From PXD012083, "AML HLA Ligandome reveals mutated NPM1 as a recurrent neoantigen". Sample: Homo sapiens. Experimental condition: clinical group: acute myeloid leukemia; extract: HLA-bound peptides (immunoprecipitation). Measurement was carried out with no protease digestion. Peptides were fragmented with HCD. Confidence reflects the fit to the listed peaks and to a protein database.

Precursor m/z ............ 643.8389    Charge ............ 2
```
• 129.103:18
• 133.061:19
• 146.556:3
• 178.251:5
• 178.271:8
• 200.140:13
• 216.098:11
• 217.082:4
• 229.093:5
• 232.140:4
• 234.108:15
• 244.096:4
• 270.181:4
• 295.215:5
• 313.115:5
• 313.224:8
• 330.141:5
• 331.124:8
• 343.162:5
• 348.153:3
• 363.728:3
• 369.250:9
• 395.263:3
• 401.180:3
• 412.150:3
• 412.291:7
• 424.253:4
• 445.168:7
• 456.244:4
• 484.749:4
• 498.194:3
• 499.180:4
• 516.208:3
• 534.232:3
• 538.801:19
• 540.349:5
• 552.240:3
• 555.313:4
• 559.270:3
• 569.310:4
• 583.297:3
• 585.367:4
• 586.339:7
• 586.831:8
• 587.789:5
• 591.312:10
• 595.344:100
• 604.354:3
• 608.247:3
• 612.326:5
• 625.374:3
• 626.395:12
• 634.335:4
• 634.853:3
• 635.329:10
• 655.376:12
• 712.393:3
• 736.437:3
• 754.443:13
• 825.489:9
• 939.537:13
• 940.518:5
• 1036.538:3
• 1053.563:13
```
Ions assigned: 133.061: y1, 234.108: y2, 348.153: y3, 200.140: b2, 313.224: b3, 412.291: b4, 540.349: b5, 655.376: b6, 754.443: b7, 825.489: b8, 939.537: b9, 1053.563: b10, 216.098: y2-H2O, 217.082: y2-NH3, 330.141: y3-H2O, 331.124: y3-NH3, 445.168: y4-NH3, 516.208: y5-NH3, 295.215: b3-H2O, 395.263: b4-NH3, 736.437: b7-H2O, 1036.538: b10-NH3, 635.329: prec-NH3^2, 343.162: int VQD, 401.180: int ANNT, 456.244: int LVQD
Possible sequences:
- AKLVQDVANNTN [99%]
Molecular formula: C53H91N17O20
Theoretical neutral mass: 1285.6626 Da
Share of listed intensity explained: 40%
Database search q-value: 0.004
Source protein: 60 kDa heat shock protein, mitochondrial (HSPD1, P10809)
Protein's organism: Homo sapiens
Observed mass: 1285.663 Da
Order taken from the database: A1-K2